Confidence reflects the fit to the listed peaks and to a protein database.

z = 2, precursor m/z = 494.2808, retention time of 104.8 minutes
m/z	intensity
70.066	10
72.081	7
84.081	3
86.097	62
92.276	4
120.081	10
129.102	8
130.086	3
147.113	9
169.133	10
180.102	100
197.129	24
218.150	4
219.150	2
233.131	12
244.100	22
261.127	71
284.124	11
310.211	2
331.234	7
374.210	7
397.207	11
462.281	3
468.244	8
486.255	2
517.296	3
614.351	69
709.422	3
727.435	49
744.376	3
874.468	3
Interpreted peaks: 147.113 y1 +K; 218.150 y2 +A; 331.234 y3 +L; 517.296 y5 +GE; 614.351 y6 +P; 727.435 y7 +L; 874.468 y8 +M[Oxidation]; 261.127 b2 +LM[Oxidation]; 374.210 b3 +L; 129.102 y1-H2O; 130.086 y1-NH3; 709.422 y7-H2O; 197.129 b2-CH4SO; 310.211 b3-CH4SO; 233.131 a2; 462.281 prec-CH4SO++; 284.124 int. PGE; 397.207 int. LPGE; 468.244 int. PGELA; 70.066 imm(P); 84.081 imm(K-NH3); 86.097 imm(L/I)
Peptide call: LM[Oxidation]LPGELAK (0.99)
Error: -0.0 ppm | Share of listed intensity explained: 71%

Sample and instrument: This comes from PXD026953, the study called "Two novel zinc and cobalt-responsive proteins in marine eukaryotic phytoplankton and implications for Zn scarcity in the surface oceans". The study asks how marine diatoms respond at the proteome level to scarce zinc and cobalt, and identifies two Zn/Co responsive proteins (ZCRP-A and ZCRP-B). In this dataset, Thalassiosira pseudonana cultures grown with added zinc (no cobalt) or with a range of added cobalt (no zinc) were analysed by label-free global proteomics. Digestion enzyme: trypsin. Instrument: Q Exactive.